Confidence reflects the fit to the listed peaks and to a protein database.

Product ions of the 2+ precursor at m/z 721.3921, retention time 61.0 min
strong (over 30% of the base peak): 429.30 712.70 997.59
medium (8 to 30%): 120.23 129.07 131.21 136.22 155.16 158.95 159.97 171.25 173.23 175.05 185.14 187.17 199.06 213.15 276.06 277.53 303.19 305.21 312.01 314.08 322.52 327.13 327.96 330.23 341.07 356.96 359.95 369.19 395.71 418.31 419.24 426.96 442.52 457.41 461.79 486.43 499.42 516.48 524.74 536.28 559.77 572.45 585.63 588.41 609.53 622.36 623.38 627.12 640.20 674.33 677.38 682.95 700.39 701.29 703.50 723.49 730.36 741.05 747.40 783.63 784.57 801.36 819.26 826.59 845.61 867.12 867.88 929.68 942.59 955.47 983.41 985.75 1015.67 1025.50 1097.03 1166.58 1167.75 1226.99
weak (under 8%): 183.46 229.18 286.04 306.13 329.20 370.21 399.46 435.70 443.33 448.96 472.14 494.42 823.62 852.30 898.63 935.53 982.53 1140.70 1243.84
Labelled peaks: 429.30 -> y7^2 | 712.70 -> prec-H2O^2 | 175.05 -> y1 | 622.36 -> y11^2 | 356.96 -> b4 | 1166.58 -> b11 | 1167.75 -> b11 13C | 276.06 -> y2 | 199.06 -> b2 | 588.41 -> y5 | 1243.84 -> y11 | 982.53 -> b9 | 286.04 -> b3
Best match: (-17.03)-QSSALDRLQLATR, 0.99
Modified residues: cyclisation to pyroglutamate on the N-terminus | Formula: C60H104N20O21 | Share of listed intensity explained: 21% | Cleavages seen: 8 of 12 | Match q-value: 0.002 | Neutral mass: 1440.770 Da | Residues whose order the peaks leave open: Q1-S2, L5-D6, R7-L8, L10-A11

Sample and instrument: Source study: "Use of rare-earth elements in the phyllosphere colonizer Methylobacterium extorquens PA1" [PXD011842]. Sample: Methylorubrum extorquens PA1. Sample details: strain: PA1; material: bacterial cells. Peptides were produced with trypsin as the protease. The measurements used Orbitrap Fusion as the mass spectrometer and HCD for fragmentation. Fragment masses are of low resolution, good to about 0.5 m/z.